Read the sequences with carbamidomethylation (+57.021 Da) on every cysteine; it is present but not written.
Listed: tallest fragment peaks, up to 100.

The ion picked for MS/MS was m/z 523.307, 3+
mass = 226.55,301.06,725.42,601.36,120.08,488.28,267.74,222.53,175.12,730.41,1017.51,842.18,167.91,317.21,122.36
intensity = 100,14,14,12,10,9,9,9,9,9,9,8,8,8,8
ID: KPEAVSIIELALER, high
Formula: C70H122N18O22
Calculated mass: 1566.8981 Da
Intensity explained: 23%
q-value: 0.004
Protein match: Glutamate--tRNA ligase (gltX, A0A172T1T1)
Order not fixed by the main ion series: K1-I7, A11-E13
Labelled peaks: 725.42 (b7), 601.36 (y5), 488.28 (y4), 175.12 (y1), 730.41 (y6)

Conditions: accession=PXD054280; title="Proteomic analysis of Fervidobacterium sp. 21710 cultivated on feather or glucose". Conditions of this sample: organism: Fervidobacterium sp; strain: DSM 21710; genome: CP126500. Enzyme: trypsin. Spectra were acquired on Orbitrap Exploris 480.